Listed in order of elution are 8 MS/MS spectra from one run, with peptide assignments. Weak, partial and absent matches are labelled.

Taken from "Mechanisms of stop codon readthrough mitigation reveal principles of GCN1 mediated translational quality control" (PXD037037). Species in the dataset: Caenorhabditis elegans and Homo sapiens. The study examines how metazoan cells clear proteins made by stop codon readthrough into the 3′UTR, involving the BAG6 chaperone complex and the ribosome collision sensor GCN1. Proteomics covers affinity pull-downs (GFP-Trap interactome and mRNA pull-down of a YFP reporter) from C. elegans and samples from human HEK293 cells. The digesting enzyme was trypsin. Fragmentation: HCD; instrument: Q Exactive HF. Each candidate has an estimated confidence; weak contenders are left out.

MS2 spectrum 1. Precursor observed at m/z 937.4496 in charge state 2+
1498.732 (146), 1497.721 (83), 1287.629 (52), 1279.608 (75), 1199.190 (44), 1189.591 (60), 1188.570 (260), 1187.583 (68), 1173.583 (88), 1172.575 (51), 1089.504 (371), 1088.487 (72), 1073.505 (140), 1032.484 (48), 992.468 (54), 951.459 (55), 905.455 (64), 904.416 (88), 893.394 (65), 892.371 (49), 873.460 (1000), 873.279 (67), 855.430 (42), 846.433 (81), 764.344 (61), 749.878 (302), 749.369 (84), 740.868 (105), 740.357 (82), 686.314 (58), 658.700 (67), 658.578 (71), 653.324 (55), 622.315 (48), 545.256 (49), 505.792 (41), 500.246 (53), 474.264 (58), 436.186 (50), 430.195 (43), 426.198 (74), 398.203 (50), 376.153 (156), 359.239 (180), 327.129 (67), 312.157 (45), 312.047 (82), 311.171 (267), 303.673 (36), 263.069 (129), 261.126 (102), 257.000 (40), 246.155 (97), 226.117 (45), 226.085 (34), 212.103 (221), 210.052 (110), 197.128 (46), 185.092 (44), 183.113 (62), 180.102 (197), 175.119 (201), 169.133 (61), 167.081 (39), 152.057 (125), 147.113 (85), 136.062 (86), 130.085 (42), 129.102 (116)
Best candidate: IM[Oxidation]DPNVVGQNH[Oxidation]YDIAR (0.50)
Neutral mass: 1872.885 Da
Peak identities: 175.119 -> y1, 246.155 -> y2, 359.239 -> y3, 474.264 -> y4, 904.416 -> y7, 1032.484 -> y8, 1089.504 -> y9, 545.256 -> y9^2, 1188.570 -> y10, 1287.629 -> y11, 1498.732 -> y13, 749.878 -> y13^2, 261.126 -> b2, 376.153 -> b3, 686.314 -> b6, 740.868 -> y13-H2O^2, 197.128 -> b2-CH4SO, 312.157 -> b3-CH4SO, 622.315 -> b6-CH4SO, 311.171 -> internal PNV, 327.129 -> internal DPN, 426.198 -> internal DPNV

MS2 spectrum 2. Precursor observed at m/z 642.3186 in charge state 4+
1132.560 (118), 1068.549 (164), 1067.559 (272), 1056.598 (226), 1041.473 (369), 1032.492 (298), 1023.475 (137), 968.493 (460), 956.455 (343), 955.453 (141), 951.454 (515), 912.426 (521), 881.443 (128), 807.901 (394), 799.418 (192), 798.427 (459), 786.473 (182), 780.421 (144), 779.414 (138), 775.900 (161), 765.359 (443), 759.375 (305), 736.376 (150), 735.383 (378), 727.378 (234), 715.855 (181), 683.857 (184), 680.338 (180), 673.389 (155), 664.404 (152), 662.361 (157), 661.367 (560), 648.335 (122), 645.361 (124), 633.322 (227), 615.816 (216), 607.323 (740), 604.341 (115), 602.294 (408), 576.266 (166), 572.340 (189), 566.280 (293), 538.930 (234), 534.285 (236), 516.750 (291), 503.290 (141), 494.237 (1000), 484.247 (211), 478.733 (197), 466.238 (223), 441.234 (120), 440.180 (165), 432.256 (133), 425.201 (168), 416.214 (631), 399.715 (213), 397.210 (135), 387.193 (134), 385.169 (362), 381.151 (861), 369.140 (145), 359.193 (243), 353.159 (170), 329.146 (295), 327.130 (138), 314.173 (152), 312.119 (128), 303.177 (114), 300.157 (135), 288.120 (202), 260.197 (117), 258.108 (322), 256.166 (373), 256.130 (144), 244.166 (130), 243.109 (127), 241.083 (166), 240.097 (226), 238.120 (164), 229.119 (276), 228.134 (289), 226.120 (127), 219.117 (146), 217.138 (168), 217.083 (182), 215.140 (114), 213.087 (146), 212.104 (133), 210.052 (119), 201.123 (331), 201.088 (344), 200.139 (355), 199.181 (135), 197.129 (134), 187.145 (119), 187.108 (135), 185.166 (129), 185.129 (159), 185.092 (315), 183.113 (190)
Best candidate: DGAHIIQTDPSAEVVSM[Oxidation]HGTSIGAR picked at isotope +1 (0.99)
Matched intensity: 45%; Neutral mass: 2565.245 Da (M+1 peak); Stretches of unproven order: D1-H4, T8-D9, S16-M17, S21-I22, G23-R25
Peak identities: 303.177 -> y3, 503.290 -> y5, 604.341 -> y6, 661.367 -> y7, 798.427 -> y8, 399.715 -> y8^2, 1032.492 -> y10, 516.750 -> y10^2, 566.280 -> y11^2, 615.816 -> y12^2, 680.338 -> y13^2, 715.855 -> y14^2, 759.375 -> y15^2, 807.901 -> y16^2, 538.930 -> y16^3, 381.151 -> b4, 494.237 -> b5, 607.323 -> b6, 735.383 -> b7, 951.454 -> b9, 780.421 -> y8-H2O, 968.493 -> y10-CH4SO, 1067.559 -> y11-CH4SO, 534.285 -> y11-CH4SO^2, 648.335 -> y13-CH4SO^2, 683.857 -> y14-CH4SO^2, 727.378 -> y15-CH4SO^2, 775.900 -> y16-CH4SO^2, 359.193 -> b7-H2O^2, 1023.475 -> b20-NH3^2, 353.159 -> a4, 466.238 -> a5, 238.120 -> internal PSA-H2O, 256.130 -> internal PSA, 288.120 -> internal SAE, 300.157 -> internal AEV

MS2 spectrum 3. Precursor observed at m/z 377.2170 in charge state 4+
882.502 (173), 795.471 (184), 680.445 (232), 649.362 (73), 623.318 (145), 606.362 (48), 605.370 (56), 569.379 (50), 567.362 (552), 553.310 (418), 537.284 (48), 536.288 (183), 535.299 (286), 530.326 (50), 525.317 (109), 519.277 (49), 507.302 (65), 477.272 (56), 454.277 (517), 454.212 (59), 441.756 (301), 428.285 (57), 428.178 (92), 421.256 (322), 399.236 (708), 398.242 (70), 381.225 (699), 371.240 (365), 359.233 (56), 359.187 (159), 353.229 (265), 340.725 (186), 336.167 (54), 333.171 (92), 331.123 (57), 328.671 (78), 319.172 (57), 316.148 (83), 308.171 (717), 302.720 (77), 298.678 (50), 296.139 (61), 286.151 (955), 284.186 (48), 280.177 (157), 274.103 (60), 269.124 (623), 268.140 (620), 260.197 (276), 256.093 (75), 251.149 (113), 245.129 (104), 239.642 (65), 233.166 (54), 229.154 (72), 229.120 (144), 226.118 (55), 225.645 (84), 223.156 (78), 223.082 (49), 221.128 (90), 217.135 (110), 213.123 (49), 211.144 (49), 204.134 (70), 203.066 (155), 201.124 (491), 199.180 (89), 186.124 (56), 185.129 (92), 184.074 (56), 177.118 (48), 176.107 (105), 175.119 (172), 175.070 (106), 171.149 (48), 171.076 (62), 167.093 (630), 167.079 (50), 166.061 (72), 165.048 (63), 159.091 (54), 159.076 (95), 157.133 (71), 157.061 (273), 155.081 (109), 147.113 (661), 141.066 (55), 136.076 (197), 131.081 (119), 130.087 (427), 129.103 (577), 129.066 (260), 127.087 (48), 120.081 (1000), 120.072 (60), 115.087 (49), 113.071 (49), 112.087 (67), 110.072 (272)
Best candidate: ERLPGASDIIH[Carbamidomethyl]IK (0.90)
Matched intensity: 69%; Neutral mass: 1504.839 Da; Stretches of unproven order: E1-R2, P4-G5
Peak identities: 147.113 -> y1, 260.197 -> y2, 454.277 -> y3, 567.362 -> y4, 284.186 -> y4^2, 680.445 -> y5, 340.725 -> y5^2, 795.471 -> y6, 398.242 -> y6^2, 882.502 -> y7, 441.756 -> y7^2, 477.272 -> y8^2, 286.151 -> b2, 399.236 -> b3, 553.310 -> b5, 129.103 -> y1-H2O, 130.087 -> y1-NH3, 268.140 -> b2-H2O, 269.124 -> b2-NH3, 381.225 -> b3-H2O, 239.642 -> b4-H2O^2, 535.299 -> b5-H2O, 536.288 -> b5-NH3, 371.240 -> a3, 525.317 -> a5, 127.087 -> internal PG-CO, 129.066 -> internal GA, 131.081 -> internal AS-CO, 141.066 -> internal AS-H2O, 155.081 -> internal PG, 159.076 -> internal AS, 175.070 -> internal SD-CO, 201.124 -> internal DI-CO, 203.066 -> internal SD, 211.144 -> internal LP, 226.118 -> internal PGA, 229.120 -> internal DI, 256.093 -> internal ASD-H2O, 274.103 -> internal ASD, 280.177 -> internal IH[Carbamidomethyl]-CO, 308.171 -> internal IH[Carbamidomethyl], 316.148 -> internal SDI, 331.123 -> internal GASD, 421.256 -> internal IIH[Carbamidomethyl], 428.178 -> internal PGASD, 110.072 -> H immonium, 112.087 -> R-NH3 immonium

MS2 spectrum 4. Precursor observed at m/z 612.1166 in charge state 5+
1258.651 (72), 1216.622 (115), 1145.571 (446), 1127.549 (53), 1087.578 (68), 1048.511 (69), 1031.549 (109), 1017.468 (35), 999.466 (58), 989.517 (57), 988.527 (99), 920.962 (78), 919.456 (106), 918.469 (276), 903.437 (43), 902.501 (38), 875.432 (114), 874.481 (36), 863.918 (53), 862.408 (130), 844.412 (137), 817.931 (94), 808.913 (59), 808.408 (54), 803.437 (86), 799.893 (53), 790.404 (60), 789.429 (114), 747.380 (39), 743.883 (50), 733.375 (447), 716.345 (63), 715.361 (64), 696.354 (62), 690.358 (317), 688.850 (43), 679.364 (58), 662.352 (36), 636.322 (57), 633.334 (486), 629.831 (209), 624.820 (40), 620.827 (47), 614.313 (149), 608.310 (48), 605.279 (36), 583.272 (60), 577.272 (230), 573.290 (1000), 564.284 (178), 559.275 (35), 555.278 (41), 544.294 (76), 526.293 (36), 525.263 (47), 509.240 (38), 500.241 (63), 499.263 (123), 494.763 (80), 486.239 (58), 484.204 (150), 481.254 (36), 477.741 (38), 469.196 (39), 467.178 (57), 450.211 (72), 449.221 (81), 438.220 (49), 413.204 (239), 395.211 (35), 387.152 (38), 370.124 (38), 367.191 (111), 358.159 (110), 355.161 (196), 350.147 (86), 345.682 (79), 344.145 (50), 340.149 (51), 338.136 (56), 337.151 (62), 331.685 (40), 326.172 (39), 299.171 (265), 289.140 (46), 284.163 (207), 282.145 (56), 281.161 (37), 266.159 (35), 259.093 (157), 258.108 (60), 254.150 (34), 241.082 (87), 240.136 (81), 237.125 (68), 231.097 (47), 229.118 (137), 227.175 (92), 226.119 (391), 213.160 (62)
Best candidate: NALPDHVQIVEPQEEVLPK[Carboxymethyl]EPHSQHK (0.75)
Neutral mass: 3055.547 Da
Peak identities: 499.263 -> y4, 636.322 -> y5, 733.375 -> y6, 367.191 -> y6^2, 862.408 -> y7, 1048.511 -> y8, 1145.571 -> y9, 573.290 -> y9^2, 1258.651 -> y10, 629.831 -> y10^2, 679.364 -> y11^2, 743.883 -> y12^2, 808.408 -> y13^2, 920.962 -> y15^2, 614.313 -> y15^3, 690.358 -> y17^3, 299.171 -> b3, 747.380 -> b7, 875.432 -> b8, 438.220 -> b8^2, 988.527 -> b9, 494.763 -> b9^2, 1087.578 -> b10, 544.294 -> b10^2, 1216.622 -> b11, 266.159 -> y2-H2O, 481.254 -> y4-H2O, 715.361 -> y6-H2O, 716.345 -> y6-NH3, 844.412 -> y7-H2O, 1127.549 -> y9-H2O, 564.284 -> y9-H2O^2, 620.827 -> y10-H2O^2, 799.893 -> y13-NH3^2, 863.918 -> y14-NH3^2, 281.161 -> b3-H2O, 282.145 -> b3-NH3, 213.160 -> internal IV, 226.119 -> internal PQ, 229.118 -> internal VE, 231.097 -> internal EE-CO, 241.082 -> internal EE-H2O, 258.108 -> internal QE, 259.093 -> internal EE, 284.163 -> internal PK[Carboxymethyl], 326.172 -> internal LPD, 337.151 -> internal EPQ-H2O, 340.149 -> internal EEV-H2O, 350.147 -> internal PDH, 355.161 -> internal EPQ, 358.159 -> internal EEV, 387.152 -> internal QEE, 413.204 -> internal PK[Carboxymethyl]E, 450.211 -> internal PHSQ, 484.204 -> internal EPQE, 577.272 -> internal PDHVQ, 583.272 -> internal PQEEV, 696.354 -> internal PQEEVL, 808.913 -> y13^2 13C

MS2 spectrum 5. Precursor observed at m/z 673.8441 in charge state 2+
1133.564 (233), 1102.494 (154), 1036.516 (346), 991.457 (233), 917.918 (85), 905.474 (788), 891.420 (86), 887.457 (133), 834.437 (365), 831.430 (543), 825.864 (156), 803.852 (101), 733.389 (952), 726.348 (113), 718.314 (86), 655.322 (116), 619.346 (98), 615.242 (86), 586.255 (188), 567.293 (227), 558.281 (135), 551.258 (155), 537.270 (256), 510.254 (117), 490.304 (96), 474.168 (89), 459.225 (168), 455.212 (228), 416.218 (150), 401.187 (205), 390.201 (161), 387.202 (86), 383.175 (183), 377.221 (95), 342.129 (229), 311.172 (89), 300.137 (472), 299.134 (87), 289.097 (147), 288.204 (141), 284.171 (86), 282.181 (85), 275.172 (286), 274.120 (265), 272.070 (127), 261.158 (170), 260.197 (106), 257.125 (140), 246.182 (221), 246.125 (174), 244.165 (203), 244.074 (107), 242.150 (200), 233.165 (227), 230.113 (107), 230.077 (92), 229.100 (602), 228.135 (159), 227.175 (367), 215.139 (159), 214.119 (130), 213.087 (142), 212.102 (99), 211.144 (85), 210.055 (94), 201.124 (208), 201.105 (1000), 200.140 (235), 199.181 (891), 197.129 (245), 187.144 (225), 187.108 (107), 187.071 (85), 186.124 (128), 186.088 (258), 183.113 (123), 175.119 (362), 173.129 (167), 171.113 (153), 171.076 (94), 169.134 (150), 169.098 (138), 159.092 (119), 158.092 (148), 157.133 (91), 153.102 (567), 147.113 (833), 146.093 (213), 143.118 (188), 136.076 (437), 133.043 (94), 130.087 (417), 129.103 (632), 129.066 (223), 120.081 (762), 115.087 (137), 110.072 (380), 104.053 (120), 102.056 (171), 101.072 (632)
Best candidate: LLQC[Carbamidomethyl]PDELMVK picked at isotope +1 (0.60); alternatively LLQ[Deamidated]C[Carbamidomethyl]PDELMVK (0.30)
The 1 Da shift has two readings: isotope or deamidation.
Neutral mass: 1345.674 Da (M+1 peak)
Peak identities (first sequence): 147.113 -> y1, 246.182 -> y2, 377.221 -> y3, 490.304 -> y4, 619.346 -> y5, 831.430 -> y7, 416.218 -> y7^2, 991.457 -> y8, 227.175 -> b2, 129.103 -> y1-H2O, 130.087 -> y1-NH3, 1102.494 -> y9-NH3, 551.258 -> y9-H2O^2, 199.181 -> a2, 101.072 -> Q immonium, 102.056 -> E immonium, 104.053 -> M immonium, 133.043 -> C(cam) immonium

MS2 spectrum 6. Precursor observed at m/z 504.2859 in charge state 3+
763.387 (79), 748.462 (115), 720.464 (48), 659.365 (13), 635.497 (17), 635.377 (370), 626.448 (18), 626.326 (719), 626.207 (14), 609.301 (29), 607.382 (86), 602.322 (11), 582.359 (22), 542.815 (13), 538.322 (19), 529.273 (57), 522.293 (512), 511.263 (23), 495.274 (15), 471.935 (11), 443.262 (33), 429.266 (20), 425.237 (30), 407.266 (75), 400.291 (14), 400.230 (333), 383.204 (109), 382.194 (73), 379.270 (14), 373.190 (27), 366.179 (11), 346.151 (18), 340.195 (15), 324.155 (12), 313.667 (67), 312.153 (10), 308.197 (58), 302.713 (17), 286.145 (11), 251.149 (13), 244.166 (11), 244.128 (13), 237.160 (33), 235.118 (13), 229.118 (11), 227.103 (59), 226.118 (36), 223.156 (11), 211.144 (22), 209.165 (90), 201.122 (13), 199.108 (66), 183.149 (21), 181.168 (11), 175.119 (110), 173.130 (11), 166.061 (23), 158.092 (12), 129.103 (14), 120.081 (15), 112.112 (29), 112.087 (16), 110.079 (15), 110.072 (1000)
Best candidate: [Delta:H(2)C(2)]-PLAVDLLHPEPQR (0.90)
Matched intensity: 90%; Neutral mass: 1509.836 Da; Stretches of unproven order: P1-L2, P11-Q12
Peak identities: 175.119 -> y1, 400.230 -> y3, 529.273 -> y4, 626.326 -> y5, 313.667 -> y5^2, 763.387 -> y6, 382.194 -> y6^2, 602.322 -> y10^2, 237.160 -> b2, 308.197 -> b3, 407.266 -> b4, 522.293 -> b5, 635.377 -> b6, 748.462 -> b7, 443.262 -> b8^2, 158.092 -> y1-NH3, 383.204 -> y3-NH3, 511.263 -> y4-H2O, 609.301 -> y5-NH3, 373.190 -> y6-H2O^2, 209.165 -> a2, 379.270 -> a4, 607.382 -> a6, 720.464 -> a7, 199.108 -> internal PE-CO, 201.122 -> internal DL-CO, 223.156 -> internal LH-CO, 226.118 -> internal PQ, 227.103 -> internal PE, 229.118 -> internal DL, 235.118 -> internal HP, 251.149 -> internal LH, 324.155 -> internal PEP, 110.072 -> H immonium, 112.087 -> R-NH3 immonium

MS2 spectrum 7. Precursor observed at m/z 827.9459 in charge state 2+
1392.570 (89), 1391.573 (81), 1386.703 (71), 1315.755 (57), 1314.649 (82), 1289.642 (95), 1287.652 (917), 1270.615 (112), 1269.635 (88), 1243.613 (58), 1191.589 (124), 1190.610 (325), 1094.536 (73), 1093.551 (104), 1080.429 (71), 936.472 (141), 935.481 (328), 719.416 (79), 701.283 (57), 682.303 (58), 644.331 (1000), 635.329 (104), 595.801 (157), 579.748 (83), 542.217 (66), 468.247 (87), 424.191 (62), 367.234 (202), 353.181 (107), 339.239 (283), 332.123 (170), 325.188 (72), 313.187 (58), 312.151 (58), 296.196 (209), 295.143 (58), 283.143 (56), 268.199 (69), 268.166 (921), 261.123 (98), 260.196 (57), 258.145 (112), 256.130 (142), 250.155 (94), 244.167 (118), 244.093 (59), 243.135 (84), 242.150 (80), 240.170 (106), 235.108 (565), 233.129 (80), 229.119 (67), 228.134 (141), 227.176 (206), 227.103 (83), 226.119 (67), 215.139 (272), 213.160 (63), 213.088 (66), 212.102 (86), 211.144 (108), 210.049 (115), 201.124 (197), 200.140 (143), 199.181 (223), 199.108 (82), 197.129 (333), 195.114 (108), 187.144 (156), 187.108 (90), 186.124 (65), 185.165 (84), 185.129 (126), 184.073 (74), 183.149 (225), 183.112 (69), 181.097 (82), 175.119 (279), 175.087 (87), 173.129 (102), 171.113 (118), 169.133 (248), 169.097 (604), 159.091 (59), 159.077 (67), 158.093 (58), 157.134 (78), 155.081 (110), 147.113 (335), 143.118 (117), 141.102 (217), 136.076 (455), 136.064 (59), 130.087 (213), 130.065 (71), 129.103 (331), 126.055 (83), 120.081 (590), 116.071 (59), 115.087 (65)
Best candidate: APVVPPGTPISNAFMR picked at isotope +1 (0.90)
Matched intensity: 44%; Neutral mass: 1653.877 Da (M+1 peak); Stretches of unproven order: A1-P2, G7-T8, P9-M15
Peak identities: 175.119 -> y1, 935.481 -> y8, 468.247 -> y8^2, 1093.551 -> y10, 1190.610 -> y11, 595.801 -> y11^2, 1287.652 -> y12, 644.331 -> y12^2, 1386.703 -> y13, 169.097 -> b2, 268.166 -> b3, 367.234 -> b4, 719.416 -> b8, 158.093 -> y1-NH3, 1269.635 -> y12-H2O, 1270.615 -> y12-NH3, 635.329 -> y12-H2O^2, 250.155 -> b3-H2O, 141.102 -> a2, 240.170 -> a3, 339.239 -> a4, 256.130 -> internal PGT, 296.196 -> internal PVV, 353.181 -> internal PPGT, 120.081 -> F immonium

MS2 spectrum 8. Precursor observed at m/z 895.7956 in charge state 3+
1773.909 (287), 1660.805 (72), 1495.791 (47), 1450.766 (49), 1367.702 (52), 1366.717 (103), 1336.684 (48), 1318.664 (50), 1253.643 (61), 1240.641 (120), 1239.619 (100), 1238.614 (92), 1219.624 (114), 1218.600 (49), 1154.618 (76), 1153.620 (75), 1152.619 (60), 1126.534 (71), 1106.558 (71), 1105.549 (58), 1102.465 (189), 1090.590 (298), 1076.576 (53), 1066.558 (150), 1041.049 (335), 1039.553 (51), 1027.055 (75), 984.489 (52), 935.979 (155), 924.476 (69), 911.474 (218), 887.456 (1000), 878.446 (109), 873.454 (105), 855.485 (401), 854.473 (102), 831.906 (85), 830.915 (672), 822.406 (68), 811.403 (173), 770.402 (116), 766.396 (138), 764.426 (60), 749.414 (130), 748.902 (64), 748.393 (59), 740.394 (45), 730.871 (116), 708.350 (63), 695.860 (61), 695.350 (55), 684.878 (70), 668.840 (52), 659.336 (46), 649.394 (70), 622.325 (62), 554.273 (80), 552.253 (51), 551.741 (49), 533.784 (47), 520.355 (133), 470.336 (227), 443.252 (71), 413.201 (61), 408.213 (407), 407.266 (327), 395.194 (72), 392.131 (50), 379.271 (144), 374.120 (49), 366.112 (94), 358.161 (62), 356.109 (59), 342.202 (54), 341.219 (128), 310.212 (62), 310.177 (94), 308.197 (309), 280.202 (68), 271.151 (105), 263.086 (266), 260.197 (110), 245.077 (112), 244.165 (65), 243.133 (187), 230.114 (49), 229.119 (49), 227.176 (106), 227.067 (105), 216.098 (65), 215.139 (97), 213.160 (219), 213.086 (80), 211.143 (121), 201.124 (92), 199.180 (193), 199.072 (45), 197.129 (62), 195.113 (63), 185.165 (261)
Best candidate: NRHPPPAPQAPPEAAELPPLVIEDE picked at isotope +1 (0.99)
Matched intensity: 57%; Neutral mass: 2684.365 Da (M+1 peak); Stretches of unproven order: N1-R2, P4-A7, P8-A10, P11-E13, D24-E25
Peak identities: 263.086 -> y2, 392.131 -> y3, 911.474 -> y8, 1153.620 -> y10, 271.151 -> b2, 408.213 -> b3, 770.402 -> b7, 1066.558 -> b10, 533.784 -> b10^2, 695.350 -> b13^2, 730.871 -> b14^2, 766.396 -> b15^2, 1660.805 -> b16, 830.915 -> b16^2, 1773.909 -> b17, 887.456 -> b17^2, 935.979 -> b18^2, 984.489 -> b19^2, 1041.049 -> b20^2, 1090.590 -> b21^2, 245.077 -> y2-H2O, 374.120 -> y3-H2O, 622.325 -> b12-NH3^2, 822.406 -> b16-NH3^2, 878.446 -> b17-H2O^2, 185.165 -> internal LV-CO, 195.113 -> internal PP, 211.143 -> internal LP, 213.160 -> internal LV, 215.139 -> internal EL-CO, 243.133 -> internal EL, 308.197 -> internal LPP, 310.212 -> internal PLV, 342.202 -> internal VIE, 358.161 -> internal IED, 395.194 -> internal APPE, 407.266 -> internal PPLV, 649.394 -> internal PPLVIE, 1154.618 -> y10 13C